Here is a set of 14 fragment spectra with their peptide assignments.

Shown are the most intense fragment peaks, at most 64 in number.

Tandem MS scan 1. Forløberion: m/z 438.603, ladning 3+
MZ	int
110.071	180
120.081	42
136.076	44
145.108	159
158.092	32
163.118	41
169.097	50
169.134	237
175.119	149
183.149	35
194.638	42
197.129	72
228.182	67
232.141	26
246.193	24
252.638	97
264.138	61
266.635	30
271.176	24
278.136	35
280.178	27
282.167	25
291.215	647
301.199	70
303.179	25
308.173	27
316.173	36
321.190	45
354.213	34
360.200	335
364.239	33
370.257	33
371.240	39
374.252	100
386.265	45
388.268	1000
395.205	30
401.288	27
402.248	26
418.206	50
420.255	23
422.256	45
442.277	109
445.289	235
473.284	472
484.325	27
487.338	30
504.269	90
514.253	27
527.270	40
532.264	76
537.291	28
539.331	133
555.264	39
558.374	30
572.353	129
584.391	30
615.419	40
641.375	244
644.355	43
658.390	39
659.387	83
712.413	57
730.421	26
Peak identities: y1+ at 291.22; y2+ at 388.27; y2++ at 194.64; y3+ at 487.34; y4+ at 584.39; b2+ at 303.18; b3+ at 360.20; b4+ at 473.28; b5+ at 572.35; b6+ at 659.39; b7+ at 730.42; y2-H2O+ at 370.26; y2-NH3+ at 371.24; b6-H2O+ at 641.38; b7-H2O+ at 712.41; a4+ at 445.29; internal-AP at 169.10; internal-PV-CO at 169.13; internal-PV at 197.13; cleaved tag at 145.11
Likeliest peptide: (itraq4)-GTGIVSAPVPK(itraq4)
Est. probability: 0.99
Measured neutral mass: 1312.787 Da
Stretches of unproven order: G1-T2

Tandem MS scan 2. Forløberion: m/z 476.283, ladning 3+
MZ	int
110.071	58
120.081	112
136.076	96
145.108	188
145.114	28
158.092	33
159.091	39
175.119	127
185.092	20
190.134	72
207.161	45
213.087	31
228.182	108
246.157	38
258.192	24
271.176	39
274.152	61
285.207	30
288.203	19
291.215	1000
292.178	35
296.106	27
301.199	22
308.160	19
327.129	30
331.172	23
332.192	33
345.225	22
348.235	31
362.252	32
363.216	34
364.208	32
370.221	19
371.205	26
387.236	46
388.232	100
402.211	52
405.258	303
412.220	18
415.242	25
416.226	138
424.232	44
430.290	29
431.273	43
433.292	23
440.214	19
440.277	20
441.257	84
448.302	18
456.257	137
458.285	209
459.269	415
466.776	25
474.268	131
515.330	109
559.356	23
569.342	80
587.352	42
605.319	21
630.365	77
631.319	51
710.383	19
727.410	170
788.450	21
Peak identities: y1+ at 175.12; y2+ at 288.20; y4+ at 515.33; y6+ at 727.41; y6++ at 364.21; b1+ at 274.15; b2+ at 387.24; b3+ at 474.27; b4+ at 587.35; y1-NH3+ at 158.09; y2-NH3+ at 271.18; y6-NH3+ at 710.38; b3-H2O+ at 456.26; b4-H2O+ at 569.34; a1+ at 246.16; a4+ at 559.36; internal-PDN at 327.13; internal-LPDN at 440.21; cleaved tag at 145.11
Likeliest peptide: (itraq4)-EISLLPDNLLR
Est. probability: 0.99
Measured neutral mass: 1425.827 Da
Stretches of unproven order: P6-D7, N8-L9

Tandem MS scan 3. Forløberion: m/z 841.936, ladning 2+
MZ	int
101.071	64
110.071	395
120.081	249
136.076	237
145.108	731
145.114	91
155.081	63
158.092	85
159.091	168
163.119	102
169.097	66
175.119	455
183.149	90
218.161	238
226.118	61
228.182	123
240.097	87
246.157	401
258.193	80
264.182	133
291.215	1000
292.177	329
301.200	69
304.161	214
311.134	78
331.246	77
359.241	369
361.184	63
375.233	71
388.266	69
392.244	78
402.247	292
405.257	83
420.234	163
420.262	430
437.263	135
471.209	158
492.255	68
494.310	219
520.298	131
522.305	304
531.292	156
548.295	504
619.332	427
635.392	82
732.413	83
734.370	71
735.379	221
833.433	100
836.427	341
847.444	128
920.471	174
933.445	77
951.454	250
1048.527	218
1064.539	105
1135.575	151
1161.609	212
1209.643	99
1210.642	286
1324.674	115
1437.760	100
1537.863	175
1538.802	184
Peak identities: y1+ at 291.22; y2+ at 420.26; y4+ at 735.38; y5+ at 836.43; y6+ at 951.45; y7+ at 1064.54; y8+ at 1135.58; b1+ at 292.18; b2+ at 420.23; b3+ at 548.30; b4+ at 619.33; b5+ at 732.41; b6+ at 847.44; y2-H2O+ at 402.25; y3-H2O+ at 531.29; y6-H2O+ at 933.45; a1+ at 264.18; a2+ at 392.24; a3+ at 520.30; imm Q at 101.07; imm F at 120.08; imm W at 159.09; cleaved tag at 145.11
Likeliest peptide: (itraq4)-FQQAIDTWEEK(itraq4)
Est. probability: 0.99
Measured neutral mass: 1681.857 Da
Stretches of unproven order: W8-E9

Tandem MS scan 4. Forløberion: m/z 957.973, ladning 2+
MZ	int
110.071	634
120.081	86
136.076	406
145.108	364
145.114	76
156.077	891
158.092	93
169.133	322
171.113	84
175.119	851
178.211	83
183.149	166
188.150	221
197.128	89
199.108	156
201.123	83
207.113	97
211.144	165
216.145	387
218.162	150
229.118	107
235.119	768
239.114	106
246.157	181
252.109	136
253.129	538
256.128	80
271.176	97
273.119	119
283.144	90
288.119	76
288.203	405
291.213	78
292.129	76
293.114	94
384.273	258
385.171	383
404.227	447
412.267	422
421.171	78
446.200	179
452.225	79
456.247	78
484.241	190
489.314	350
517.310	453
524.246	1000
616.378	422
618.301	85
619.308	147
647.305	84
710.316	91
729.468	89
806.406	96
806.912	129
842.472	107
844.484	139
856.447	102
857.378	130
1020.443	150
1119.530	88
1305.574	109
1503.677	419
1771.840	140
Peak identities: y1+ at 175.12; y4+ at 524.25; y6+ at 710.32; y7+ at 857.38; y8+ at 1020.44; y11+ at 1305.57; y13+ at 1503.68; b1+ at 216.15; b3+ at 412.27; y1-NH3+ at 158.09; y2-NH3+ at 273.12; a1+ at 188.15; a3+ at 384.27; internal-PTG at 256.13; internal-TGE at 288.12; internal-PTGE at 385.17; internal-FADS at 421.17; internal-PTGEV at 484.24; internal-PTGEVY at 647.31; imm F at 120.08; imm Y at 136.08; cleaved tag at 145.11
Likeliest peptide: (itraq4)-APVPTGEVYFADSFDR
Est. probability: 0.99
Measured neutral mass: 1913.931 Da
Stretches of unproven order: P2-V3, P4-T5, G6-V8, A11-D12, S13-D15

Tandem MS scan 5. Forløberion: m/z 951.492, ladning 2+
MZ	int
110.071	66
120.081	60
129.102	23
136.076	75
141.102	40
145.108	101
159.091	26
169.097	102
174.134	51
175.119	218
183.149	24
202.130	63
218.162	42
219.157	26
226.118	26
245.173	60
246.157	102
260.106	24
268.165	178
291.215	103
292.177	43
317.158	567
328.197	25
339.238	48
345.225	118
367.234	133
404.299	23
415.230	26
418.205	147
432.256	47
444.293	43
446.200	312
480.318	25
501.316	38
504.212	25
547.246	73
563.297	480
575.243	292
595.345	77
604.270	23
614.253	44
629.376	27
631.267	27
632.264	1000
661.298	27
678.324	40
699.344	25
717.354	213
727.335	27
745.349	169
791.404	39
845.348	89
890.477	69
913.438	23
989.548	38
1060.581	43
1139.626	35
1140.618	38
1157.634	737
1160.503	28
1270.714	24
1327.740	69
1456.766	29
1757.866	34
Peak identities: y1+ at 175.12; y3+ at 345.23; y4+ at 432.26; y5+ at 563.30; y6+ at 678.32; y7+ at 791.40; y8+ at 890.48; y9+ at 989.55; y10+ at 1060.58; y11+ at 1157.63; y12+ at 1270.71; y13+ at 1327.74; b1+ at 202.13; b2+ at 317.16; b3+ at 446.20; b4+ at 575.24; b5+ at 632.26; b6+ at 745.35; b8+ at 913.44; y3-NH3+ at 328.20; y4-NH3+ at 415.23; y6-NH3+ at 661.30; y11-H2O+ at 1139.63; y11-NH3+ at 1140.62; b5-H2O+ at 614.25; b6-H2O+ at 727.34; a1+ at 174.13; a3+ at 418.21; a4+ at 547.25; a5+ at 604.27; a6+ at 717.35; internal-PA-CO at 141.10; internal-PA at 169.10; internal-GIP at 268.17; internal-PAVV at 367.23; internal-PAVVI at 480.32; internal-PAVVID at 595.35; cleaved tag at 145.11
Likeliest peptide: (itraq4)-GDEEGIPAVVIDMSGLR
Est. probability: 0.99
Measured neutral mass: 1900.969 Da
Stretches of unproven order: G15-L16

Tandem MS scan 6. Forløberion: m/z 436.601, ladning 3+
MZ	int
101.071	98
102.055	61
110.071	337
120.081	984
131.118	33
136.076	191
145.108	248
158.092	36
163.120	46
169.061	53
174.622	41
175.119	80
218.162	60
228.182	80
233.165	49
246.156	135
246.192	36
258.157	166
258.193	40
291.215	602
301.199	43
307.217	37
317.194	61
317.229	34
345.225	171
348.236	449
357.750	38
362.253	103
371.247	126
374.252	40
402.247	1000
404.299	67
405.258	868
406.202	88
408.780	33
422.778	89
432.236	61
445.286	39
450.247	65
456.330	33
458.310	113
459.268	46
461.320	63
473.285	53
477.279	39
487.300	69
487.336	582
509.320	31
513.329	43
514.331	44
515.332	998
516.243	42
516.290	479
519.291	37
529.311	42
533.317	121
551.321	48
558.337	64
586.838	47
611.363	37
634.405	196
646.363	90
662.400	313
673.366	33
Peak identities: y1+ at 291.22; y2+ at 348.24; y2++ at 174.62; y3+ at 405.26; y4+ at 533.32; b1+ at 246.16; b2+ at 345.23; b3+ at 402.25; b4+ at 515.33; b5+ at 662.40; y4-NH3+ at 516.29; a1+ at 218.16; a2+ at 317.23; a3+ at 374.25; a4+ at 487.34; a5+ at 634.41; imm Q at 101.07; imm F at 120.08; cleaved tag at 145.11
Likeliest peptide: (itraq4)-TVGLFLQGGK(itraq4)
Est. probability: 0.99
Measured neutral mass: 1306.781 Da
Stretches of unproven order: none

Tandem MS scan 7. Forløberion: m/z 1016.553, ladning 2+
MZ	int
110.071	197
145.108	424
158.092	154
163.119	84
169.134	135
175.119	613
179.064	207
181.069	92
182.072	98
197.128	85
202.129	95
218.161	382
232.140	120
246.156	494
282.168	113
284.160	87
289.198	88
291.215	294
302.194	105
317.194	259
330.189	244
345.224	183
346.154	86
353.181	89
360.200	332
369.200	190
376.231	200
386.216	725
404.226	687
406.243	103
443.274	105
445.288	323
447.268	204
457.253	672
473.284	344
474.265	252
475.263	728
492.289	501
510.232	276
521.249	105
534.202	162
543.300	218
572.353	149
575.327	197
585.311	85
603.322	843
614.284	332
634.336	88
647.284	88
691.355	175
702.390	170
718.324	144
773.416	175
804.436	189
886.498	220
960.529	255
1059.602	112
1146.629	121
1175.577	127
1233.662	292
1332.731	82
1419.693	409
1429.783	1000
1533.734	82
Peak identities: y1+ at 175.12; y2+ at 232.14; y5+ at 521.25; y6+ at 634.34; y7+ at 691.36; y8+ at 804.44; y10+ at 960.53; y11+ at 1059.60; y12+ at 1146.63; y13+ at 1233.66; y14+ at 1332.73; y15+ at 1429.78; b1+ at 246.16; b2+ at 317.19; b3+ at 404.23; b4+ at 475.26; b5+ at 603.32; y1-NH3+ at 158.09; y3-NH3+ at 346.15; b3-H2O+ at 386.22; b4-H2O+ at 457.25; b5-H2O+ at 585.31; a1+ at 218.16; a2+ at 289.20; a3+ at 376.23; a4+ at 447.27; a5+ at 575.33; internal-PV-CO at 169.13; internal-PV at 197.13; internal-PVS at 284.16; cleaved tag at 145.11
Likeliest peptide: (itraq4)-TASAQPVSSVGVLGLGTMGR
Est. probability: 0.99
Measured neutral mass: 2031.091 Da
Stretches of unproven order: G11-V12, G16-M18

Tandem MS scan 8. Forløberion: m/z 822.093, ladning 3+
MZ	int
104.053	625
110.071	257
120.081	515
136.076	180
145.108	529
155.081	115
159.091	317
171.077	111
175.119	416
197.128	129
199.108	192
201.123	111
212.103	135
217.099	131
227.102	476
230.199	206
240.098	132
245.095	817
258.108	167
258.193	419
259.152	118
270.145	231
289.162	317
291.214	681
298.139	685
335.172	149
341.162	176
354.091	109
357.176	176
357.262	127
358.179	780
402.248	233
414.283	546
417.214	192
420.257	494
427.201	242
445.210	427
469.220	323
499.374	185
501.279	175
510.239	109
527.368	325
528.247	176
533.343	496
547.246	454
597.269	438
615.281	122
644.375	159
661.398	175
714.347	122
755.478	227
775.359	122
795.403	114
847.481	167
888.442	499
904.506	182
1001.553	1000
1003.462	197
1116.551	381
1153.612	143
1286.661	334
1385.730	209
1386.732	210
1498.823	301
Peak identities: y1+ at 291.21; y2+ at 420.26; y3+ at 533.34; y4+ at 661.40; y5+ at 847.48; y6+ at 904.51; y7+ at 1001.55; y7++ at 501.28; b2+ at 245.10; b3+ at 358.18; b4+ at 445.21; y2-H2O+ at 402.25; y4-NH3+ at 644.38; b4-H2O+ at 427.20; b5-H2O+ at 528.25; b6-H2O+ at 615.28; b7-H2O+ at 714.35; a2+ at 217.10; a4+ at 417.21; internal-PG at 155.08; internal-VP at 197.13; internal-TP at 199.11; internal-LS at 201.12; internal-PE at 227.10; internal-PEA at 298.14; internal-PGW at 341.16; internal-PGWQ at 469.22; imm M at 104.05; imm F at 120.08; imm W at 159.09; cleaved tag at 145.11
Likeliest peptide: (ac)-AMLSTSVVPEAFSTPGWQIEK(itraq4)
Est. probability: 0.99
Measured neutral mass: 2463.257 Da
Stretches of unproven order: A1-M2, T5-T14

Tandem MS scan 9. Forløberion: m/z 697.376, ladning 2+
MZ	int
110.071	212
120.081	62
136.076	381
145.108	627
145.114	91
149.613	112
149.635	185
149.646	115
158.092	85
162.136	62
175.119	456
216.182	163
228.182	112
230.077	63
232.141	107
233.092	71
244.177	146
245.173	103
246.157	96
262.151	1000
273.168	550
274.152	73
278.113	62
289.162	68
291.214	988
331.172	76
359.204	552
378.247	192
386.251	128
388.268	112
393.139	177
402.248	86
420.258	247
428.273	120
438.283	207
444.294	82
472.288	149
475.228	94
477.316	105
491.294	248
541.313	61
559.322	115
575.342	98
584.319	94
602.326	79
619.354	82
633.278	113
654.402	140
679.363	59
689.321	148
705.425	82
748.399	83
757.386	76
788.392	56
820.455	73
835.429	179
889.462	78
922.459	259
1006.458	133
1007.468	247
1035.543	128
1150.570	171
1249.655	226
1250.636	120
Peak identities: y1+ at 291.21; y2+ at 420.26; y3+ at 491.29; y4+ at 619.35; y5+ at 748.40; y6+ at 835.43; y7+ at 922.46; y8+ at 1035.54; y9+ at 1150.57; b1+ at 244.18; b2+ at 359.20; b3+ at 472.29; b4+ at 559.32; y2-H2O+ at 402.25; y4-NH3+ at 602.33; b4-H2O+ at 541.31; b6-H2O+ at 757.39; a1+ at 216.18; a3+ at 444.29; cleaved tag at 145.11
Likeliest peptide: (itraq4)-VDLSSEQAEK(itraq4)
Est. probability: 0.99
Measured neutral mass: 1392.737 Da
Stretches of unproven order: none

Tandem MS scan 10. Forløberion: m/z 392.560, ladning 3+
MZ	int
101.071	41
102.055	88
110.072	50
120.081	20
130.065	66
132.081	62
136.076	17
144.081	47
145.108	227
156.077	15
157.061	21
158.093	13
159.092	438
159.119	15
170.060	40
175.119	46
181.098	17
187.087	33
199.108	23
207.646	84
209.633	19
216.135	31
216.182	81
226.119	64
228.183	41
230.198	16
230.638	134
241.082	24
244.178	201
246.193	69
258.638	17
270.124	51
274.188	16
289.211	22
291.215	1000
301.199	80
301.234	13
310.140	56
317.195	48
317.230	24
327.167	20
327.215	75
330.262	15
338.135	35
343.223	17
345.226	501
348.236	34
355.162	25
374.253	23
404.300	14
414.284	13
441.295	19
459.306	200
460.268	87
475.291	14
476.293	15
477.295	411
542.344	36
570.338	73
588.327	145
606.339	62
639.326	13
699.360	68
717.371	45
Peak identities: y1+ at 291.22; y2+ at 477.30; y3+ at 606.34; b1+ at 244.18; b2+ at 345.23; b4+ at 570.34; y1-NH3+ at 274.19; y2-NH3+ at 460.27; y2-NH3++ at 230.64; y3-H2O+ at 588.33; y4-NH3+ at 717.37; b2-H2O+ at 327.22; a1+ at 216.18; a2+ at 317.23; a3+ at 414.28; a4+ at 542.34; internal-TP-H2O at 181.10; internal-TP at 199.11; internal-PQ at 226.12; internal-TPQ at 327.17; internal-PQE at 355.16; imm Q at 101.07; imm E at 102.06; imm W at 159.09; cleaved tag at 145.11
Likeliest peptide: (itraq4)-VTPQEWK(itraq4)
Est. probability: 0.98
Measured neutral mass: 1174.658 Da
Stretches of unproven order: P3-Q4

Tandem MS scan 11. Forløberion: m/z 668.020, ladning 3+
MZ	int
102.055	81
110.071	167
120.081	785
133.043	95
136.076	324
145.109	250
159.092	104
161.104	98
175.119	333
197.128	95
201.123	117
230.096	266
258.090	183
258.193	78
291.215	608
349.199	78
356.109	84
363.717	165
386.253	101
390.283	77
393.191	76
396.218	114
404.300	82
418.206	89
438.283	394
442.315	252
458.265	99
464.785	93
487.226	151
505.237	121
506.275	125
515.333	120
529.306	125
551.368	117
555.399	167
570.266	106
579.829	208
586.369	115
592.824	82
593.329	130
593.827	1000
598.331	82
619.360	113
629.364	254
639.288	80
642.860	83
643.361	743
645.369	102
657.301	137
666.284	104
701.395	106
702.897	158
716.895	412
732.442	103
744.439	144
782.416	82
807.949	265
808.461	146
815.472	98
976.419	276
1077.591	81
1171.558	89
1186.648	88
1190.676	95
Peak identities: y1+ at 175.12; y3+ at 393.19; y4+ at 506.28; y5+ at 619.36; y6+ at 732.44; b1+ at 258.19; b2+ at 386.25; b4+ at 598.33; b9+ at 1171.56; imm E at 102.06; cleaved tag at 145.11
Likeliest peptide: (itraq4)-LQPDLSDEEVLLLSMR
Est. probability: 0.90
Measured neutral mass: 2001.038 Da
Stretches of unproven order: P3-D4, L5-E9, S14-M15

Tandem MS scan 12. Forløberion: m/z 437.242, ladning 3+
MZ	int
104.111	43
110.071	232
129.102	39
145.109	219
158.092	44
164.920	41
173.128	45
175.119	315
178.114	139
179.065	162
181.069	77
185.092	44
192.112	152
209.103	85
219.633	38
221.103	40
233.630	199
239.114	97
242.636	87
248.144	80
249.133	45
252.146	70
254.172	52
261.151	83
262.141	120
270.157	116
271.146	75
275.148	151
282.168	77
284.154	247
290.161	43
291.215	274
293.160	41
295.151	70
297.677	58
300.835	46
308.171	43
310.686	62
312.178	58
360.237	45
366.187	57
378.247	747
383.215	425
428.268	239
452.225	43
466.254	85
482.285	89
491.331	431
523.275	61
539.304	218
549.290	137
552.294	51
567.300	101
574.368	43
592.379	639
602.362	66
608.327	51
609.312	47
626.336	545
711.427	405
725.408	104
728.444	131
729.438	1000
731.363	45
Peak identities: y1+ at 175.12; y2+ at 312.18; y4+ at 482.29; y5+ at 539.30; y5++ at 270.16; y6+ at 626.34; y7+ at 725.41; b2+ at 383.22; b2++ at 192.11; b3++ at 242.64; b4++ at 293.16; y1-NH3+ at 158.09; y2-NH3+ at 295.15; y3-NH3+ at 366.19; y6-H2O+ at 608.33; y6-NH3+ at 609.31; b3-H2O+ at 466.25; b3-H2O++ at 233.63; b4-H2O+ at 567.30; b4-H2O++ at 284.15; internal-VAH at 308.17; imm H at 110.07; cleaved tag at 145.11
Likeliest peptide: (itraq4)-THTTVSGVAHR
Est. probability: 0.98
Measured neutral mass: 1308.704 Da
Stretches of unproven order: T1-H2, V8-A9

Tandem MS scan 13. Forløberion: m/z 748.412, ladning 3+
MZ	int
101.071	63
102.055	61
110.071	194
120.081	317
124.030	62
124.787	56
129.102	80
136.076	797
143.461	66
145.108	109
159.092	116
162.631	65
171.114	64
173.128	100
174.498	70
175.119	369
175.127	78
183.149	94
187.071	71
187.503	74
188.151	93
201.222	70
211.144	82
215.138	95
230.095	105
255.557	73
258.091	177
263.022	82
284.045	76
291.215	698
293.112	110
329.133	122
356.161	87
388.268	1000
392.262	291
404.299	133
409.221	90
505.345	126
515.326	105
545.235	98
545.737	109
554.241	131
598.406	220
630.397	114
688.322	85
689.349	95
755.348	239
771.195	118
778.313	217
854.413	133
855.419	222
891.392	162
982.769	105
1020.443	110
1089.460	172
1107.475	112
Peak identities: y1+ at 291.22; y2+ at 388.27; y4+ at 598.41; b6+ at 778.31; b7+ at 891.39; b8+ at 1020.44; b9+ at 1107.48; b9-H2O+ at 1089.46; imm E at 102.06; cleaved tag at 145.11
Likeliest peptide: (itraq4)-GTDEC(cam)AIESIAVAAIPIPK(itraq4)
Est. probability: 0.90
Measured neutral mass: 2242.214 Da
Stretches of unproven order: G1-A6, I10-I15, P16-I17

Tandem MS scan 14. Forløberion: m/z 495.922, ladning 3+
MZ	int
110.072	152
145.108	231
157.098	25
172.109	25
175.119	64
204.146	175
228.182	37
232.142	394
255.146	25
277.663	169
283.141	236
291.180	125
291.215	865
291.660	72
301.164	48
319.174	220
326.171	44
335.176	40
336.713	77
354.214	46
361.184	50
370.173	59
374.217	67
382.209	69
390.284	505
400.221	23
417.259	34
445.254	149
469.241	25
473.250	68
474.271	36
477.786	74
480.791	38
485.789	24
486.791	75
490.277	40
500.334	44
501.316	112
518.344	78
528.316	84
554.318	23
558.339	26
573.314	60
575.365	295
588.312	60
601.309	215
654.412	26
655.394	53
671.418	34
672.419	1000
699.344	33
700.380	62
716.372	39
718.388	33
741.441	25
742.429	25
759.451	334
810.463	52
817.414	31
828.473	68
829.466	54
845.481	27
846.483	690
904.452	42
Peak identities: y1+ at 175.12; y3+ at 361.18; y4+ at 474.27; y5+ at 588.31; y6+ at 716.37; y7+ at 817.41; y8+ at 904.45; b2+ at 374.22; b3+ at 445.25; b4++ at 291.66; b5++ at 335.18; y6-NH3+ at 699.34; b5-H2O++ at 326.17; a3+ at 417.26; imm H at 110.07; cleaved tag at 145.11
Likeliest peptide: (itraq4)-TQAHSTQNLGER
Est. probability: 0.90
Measured neutral mass: 1484.744 Da
Stretches of unproven order: T1-Q2, G10-E11

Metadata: The sample material stems from Mus musculus. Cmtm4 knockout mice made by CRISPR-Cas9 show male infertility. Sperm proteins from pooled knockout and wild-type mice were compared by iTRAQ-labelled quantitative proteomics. Sample conditions: material: sperm; itraq mix: Cmtm4 knockout and wild type. Enzyme used for proteolysis: trypsin. Spectra from Q Exactive.